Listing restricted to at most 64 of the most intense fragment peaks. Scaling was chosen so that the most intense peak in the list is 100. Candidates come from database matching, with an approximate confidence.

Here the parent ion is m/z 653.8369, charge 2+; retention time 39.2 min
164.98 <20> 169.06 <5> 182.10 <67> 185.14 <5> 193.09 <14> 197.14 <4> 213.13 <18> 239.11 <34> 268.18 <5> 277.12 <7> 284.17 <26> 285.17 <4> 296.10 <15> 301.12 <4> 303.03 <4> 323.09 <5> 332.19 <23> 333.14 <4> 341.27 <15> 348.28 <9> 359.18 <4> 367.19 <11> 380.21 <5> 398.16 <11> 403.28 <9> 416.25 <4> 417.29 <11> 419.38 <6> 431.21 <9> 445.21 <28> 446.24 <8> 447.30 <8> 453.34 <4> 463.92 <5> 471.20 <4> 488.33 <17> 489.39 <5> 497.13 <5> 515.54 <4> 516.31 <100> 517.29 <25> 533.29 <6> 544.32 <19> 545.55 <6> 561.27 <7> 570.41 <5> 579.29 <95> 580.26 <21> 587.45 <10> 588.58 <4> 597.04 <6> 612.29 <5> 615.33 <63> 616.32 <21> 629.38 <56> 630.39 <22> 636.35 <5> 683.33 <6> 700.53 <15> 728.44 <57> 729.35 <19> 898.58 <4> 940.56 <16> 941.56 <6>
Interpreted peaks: {"169.06": "a2", "182.10": "y1", "197.14": "b2", "239.11": "y2", "268.18": "b3", "296.10": "y3", "367.19": "y4", "403.28": "a4", "431.21": "b4", "516.31": "a5", "544.32": "b5", "561.27": "y6-18", "579.29": "y6", "580.26": "y6 isotope", "615.33": "b6", "616.32": "b6 isotope", "728.44": "b7", "729.35": "b7 isotope", "940.56": "b9", "941.56": "b9 isotope"}
ID: VPAYLAIPDAGGY, near certain
Modified residues: none | Precursor error: -1.0 ppm | Cleavages seen: 10 of 12 | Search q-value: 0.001 | Measured neutral mass: 1305.659 Da

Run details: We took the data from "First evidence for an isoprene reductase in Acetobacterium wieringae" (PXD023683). An anaerobic enrichment culture dominated by Acetobacterium wieringae (with a minor Comamonas sp.) was grown on H2/bicarbonate with or without isoprene to find proteins involved in isoprene reduction to methylbutene. Label-free comparative metaproteomics of replicate cultures from both conditions was combined with metagenome-assembled genomes. Conditions of this sample: organism: enrichment culture (Acetobacterium wieringae and Comamonas sp.); material: cells; medium: H2/bicarbonate minimal medium; treatment: no isoprene; time: 10 days. Proteins were cut into peptides with trypsin. Instrument: Orbitrap Fusion Lumos (fragmentation by HCD). Fragment tolerance: 0.5 m/z.